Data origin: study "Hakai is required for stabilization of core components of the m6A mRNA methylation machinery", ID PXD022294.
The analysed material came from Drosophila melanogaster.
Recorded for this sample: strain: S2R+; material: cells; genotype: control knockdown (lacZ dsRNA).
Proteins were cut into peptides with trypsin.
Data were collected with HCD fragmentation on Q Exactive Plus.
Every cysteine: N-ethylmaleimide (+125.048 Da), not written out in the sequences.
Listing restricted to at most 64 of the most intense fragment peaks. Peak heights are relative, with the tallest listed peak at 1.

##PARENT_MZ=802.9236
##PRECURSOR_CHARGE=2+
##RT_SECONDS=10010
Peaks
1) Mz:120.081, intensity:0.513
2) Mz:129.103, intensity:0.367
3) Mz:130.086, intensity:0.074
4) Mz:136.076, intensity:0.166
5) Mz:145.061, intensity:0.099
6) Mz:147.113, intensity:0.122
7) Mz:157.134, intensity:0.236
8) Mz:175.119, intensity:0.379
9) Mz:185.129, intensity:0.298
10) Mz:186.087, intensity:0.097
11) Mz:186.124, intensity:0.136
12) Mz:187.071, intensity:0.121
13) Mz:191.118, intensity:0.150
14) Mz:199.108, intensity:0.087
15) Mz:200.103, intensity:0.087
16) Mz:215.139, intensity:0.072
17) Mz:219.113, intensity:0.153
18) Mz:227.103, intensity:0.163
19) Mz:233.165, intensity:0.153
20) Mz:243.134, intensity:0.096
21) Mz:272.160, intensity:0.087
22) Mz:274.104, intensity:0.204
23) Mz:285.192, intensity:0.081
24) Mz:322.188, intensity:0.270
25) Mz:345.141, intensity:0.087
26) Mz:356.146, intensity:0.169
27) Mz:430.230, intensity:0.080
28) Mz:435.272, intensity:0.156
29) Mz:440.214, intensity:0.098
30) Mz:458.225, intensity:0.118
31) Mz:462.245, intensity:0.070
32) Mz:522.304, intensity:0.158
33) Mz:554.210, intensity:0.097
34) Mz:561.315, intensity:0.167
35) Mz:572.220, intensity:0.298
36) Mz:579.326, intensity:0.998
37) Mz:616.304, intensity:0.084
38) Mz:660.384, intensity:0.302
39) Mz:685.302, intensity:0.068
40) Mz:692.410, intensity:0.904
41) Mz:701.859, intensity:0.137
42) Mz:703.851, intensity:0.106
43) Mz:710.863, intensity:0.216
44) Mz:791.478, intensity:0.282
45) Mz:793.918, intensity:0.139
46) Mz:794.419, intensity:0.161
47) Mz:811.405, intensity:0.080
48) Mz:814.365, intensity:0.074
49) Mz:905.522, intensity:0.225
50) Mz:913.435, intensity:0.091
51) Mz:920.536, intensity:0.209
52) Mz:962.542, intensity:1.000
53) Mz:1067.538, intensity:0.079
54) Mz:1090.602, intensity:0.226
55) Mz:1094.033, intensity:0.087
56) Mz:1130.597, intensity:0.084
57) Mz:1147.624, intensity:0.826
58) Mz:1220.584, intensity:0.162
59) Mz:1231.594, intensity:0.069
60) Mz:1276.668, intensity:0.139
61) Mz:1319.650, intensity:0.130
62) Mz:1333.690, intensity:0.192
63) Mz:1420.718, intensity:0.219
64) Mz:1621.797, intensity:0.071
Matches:
1) LASGEGQGNVLGSIFR	firm
Formula: C69H113N21O23; Theoretical neutral mass: 1603.8318 Da; Mass error: +0.5 ppm; Bonds covered: 14 of 15; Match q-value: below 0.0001; Precursor neutral mass: 1603.833 Da; Order not fixed by the main ion series: L1-A2
Fragment ions:
962.542 → y9
579.326 → y5
692.410 → y6
1147.624 → y11
120.081 → Imm-F
175.119 → y1
185.129 → b2
791.478 → y7
322.188 → y2
157.134 → a2
1090.602 → y10
905.522 → y8
1420.718 → y14
710.863 → y14++
274.104 → int SGE
1333.690 → y13
561.315 → y5-H2O
794.419 → prec-H2O++ M+1
522.304 → y4
435.272 → y3
793.918 → prec-H2O++
1276.668 → y12
701.859 → y14-H2O++
187.071 → int GE
458.225 → b5
145.061 → int SG
440.214 → b5-H2O
186.087 → int GQ
913.435 → b10
345.141 → int ASGE
272.160 → b3
1130.597 → y11-NH3
430.230 → a5
814.365 → b9